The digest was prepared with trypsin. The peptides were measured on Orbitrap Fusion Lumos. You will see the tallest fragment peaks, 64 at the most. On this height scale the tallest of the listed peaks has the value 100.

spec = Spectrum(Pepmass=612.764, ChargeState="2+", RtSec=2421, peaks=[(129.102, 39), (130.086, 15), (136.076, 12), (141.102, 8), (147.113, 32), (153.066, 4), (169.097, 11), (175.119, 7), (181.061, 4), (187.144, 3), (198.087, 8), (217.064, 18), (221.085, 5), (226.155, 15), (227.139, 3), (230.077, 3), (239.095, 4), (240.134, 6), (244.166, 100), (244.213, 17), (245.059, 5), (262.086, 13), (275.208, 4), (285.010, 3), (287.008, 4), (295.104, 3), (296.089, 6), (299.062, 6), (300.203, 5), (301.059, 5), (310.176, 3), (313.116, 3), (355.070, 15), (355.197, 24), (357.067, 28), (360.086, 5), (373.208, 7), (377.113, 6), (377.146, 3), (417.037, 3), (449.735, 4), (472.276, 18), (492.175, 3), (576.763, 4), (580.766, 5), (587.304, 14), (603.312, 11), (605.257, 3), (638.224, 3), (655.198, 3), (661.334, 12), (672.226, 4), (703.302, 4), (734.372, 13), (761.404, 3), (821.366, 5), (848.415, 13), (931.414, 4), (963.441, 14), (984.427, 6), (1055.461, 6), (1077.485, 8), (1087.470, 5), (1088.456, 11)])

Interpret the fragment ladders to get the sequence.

With a charge of 2+, the precursor at m/z 612.764 amounts to 1223.513 Da as a neutral molecule.

y ladder, read from the C-terminal end, beginning with water plus a proton (19.018):
y1 147.113: +128.095 = K
y2 244.166: +97.053 = P
y3 373.208: +129.042 = E
y4 472.276: +99.068 = V
y5 587.304: +115.028 = D
y6 734.372: +147.068 = F
y7 848.415: +114.043 = N
y8 963.441: +115.026 = D
y9 1077.485: +114.044 = N
Delta (MH+ - last y): 147.04 = M(+15.99)

Start at 1.007 (a proton) and follow the b series from the N-terminus:
b2 262.086: +261.079 = tentatively C(+57.02) + T, or M(+15.99) + N, order unknown
b3 377.113: +115.027 = D
b5 638.224: +261.111 = tentatively F + N, order unknown

The peptide matched here is M(+15.99)NDNFDVEPK; its mass is calculated as 1223.513 Da.

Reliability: 99%
Fragment annotation:
* 244.17 = y2
* 129.10 = y1-H2O
* 147.11 = y1
* 355.20 = y3-H2O
* 472.28 = y4
* 130.09 = y1-NH3
* 226.16 = y2-H2O
* 963.44 = y8
* 587.30 = y5
* 734.37 = y6
* 262.09 = b2
* 848.42 = y7
* 198.09 = b2-CH4SO
* 1077.49 = y9
* 373.21 = y3
* 377.11 = b3
* 580.77 = precursor-CH4SO++
* 245.06 = b2-NH3
* 360.09 = b3-NH3
* 492.18 = internal DNFD
* 377.15 = internal DNF
* 638.22 = b5
* 313.12 = b3-CH4SO
* 227.14 = y2-NH3
* 230.08 = internal ND